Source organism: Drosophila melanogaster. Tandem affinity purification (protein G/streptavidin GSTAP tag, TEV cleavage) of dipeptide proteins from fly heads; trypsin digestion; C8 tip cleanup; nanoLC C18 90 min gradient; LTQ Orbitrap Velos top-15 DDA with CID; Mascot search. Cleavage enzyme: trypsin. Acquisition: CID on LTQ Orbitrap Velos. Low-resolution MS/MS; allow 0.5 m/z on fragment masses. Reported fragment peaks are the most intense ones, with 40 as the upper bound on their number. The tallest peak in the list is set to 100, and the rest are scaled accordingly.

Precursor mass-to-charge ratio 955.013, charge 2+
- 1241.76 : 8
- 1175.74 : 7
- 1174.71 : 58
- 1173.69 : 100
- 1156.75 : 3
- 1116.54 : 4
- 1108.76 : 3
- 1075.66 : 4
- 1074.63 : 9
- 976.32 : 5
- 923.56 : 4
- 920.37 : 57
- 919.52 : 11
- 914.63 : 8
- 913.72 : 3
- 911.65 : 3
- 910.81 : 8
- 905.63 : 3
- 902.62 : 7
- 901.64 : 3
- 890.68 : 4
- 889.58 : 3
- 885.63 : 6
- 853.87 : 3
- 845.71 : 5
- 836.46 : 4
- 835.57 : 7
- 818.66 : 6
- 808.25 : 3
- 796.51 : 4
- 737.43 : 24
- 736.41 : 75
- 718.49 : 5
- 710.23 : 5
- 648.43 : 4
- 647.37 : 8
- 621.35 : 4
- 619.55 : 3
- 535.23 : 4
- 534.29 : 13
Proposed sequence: (cam)-LAVGAIGHLANVPYASDLA
Est. probability: 0.25
Not ruled out: LAVGAIGH(cam)LANVPYASDLA [0.15]; other [0.60]
Measured neutral mass: 1908.011 Da
Fragment ions (best match): b12 1173.69, y7 736.41, b12 M+1 1174.71, y7 M+1 737.43, b11 1074.63, b18^2 910.81, y8 835.57, y7-H2O 718.49, b11 M+1 1075.66, y8 M+1 836.46, y11-NH3 1116.54, b12-NH3 1156.75, b9 889.58